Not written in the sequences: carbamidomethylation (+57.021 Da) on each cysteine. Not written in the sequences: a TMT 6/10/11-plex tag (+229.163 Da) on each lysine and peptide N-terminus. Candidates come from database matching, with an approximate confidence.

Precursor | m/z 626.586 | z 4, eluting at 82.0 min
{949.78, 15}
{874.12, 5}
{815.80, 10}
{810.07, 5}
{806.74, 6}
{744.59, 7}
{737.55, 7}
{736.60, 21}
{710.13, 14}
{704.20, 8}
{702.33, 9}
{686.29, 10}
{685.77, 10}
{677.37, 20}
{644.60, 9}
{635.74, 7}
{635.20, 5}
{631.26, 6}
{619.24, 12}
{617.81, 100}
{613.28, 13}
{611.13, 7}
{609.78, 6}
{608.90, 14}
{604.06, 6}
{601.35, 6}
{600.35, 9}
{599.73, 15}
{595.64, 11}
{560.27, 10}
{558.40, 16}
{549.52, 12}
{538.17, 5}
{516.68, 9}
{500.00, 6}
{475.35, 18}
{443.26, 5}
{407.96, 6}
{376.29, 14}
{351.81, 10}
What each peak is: y1 (376.29) | y2 (475.35) | y4 (677.37) | y5^2+ (407.96) | y6^2+ (443.26) | y7^2+ (500.00) | y8^2+ (549.52) | y11^2+ (685.77) | y12^2+ (736.60) | y14^2+ (815.80) | b3 (560.27) | b4 (631.26) | b5 (702.33) | b5^2+ (351.81) | b11^2+ (617.81) | b15^2+ (810.07) | b18^2+ (949.78) | b4-18 (613.28) | b10-18^2+ (558.40) | b11-18^2+ (608.90)
Best candidate: TNDAAGDGTTTATVLAHAMVK - 0.99
Calculated mass: 2502.3154 Da
Intensity explained: 66%
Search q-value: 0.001
Observed mass: 2502.315 Da

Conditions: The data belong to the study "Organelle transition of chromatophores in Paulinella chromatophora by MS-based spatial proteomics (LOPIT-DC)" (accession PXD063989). The origin of the sample is Paulinella chromatophora. The sample: material: cells; channels: 10 differential centrifugation fractions plus whole cell lysate. The proteins underwent trypsin digestion. MS2 spectra: CID, acquired on Orbitrap Fusion Lumos. Low-resolution MS/MS; allow 0.5 m/z on fragment masses.